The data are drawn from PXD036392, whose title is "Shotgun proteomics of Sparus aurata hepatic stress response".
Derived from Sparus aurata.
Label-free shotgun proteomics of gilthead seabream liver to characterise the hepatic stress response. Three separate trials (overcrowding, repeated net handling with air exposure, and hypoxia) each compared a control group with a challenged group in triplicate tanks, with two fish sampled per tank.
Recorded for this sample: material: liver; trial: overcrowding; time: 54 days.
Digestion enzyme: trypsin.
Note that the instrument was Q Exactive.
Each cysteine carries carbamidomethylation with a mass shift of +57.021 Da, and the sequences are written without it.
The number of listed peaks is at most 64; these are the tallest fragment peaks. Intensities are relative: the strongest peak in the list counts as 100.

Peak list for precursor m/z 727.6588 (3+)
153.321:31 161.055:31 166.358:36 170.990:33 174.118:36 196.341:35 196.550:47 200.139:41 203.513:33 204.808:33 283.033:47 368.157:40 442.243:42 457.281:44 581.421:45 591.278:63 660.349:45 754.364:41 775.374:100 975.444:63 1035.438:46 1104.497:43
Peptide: IRQFDDAEEEEDIWEEK
Reliability: 90%
Mods: none; Calculated monoisotopic mass: 2179.9546 Da; Precursor mass error: -0.0 ppm; Share of listed intensity explained: 26%; Bond coverage: 4 of 16; Species: Sparus aurata; Residues whose order the peaks leave open: I1-D5, A7-E9, E10-I13, W14-K17
Explained peaks:
775.374	b6
591.278	y4
660.349	b5
1104.497	b9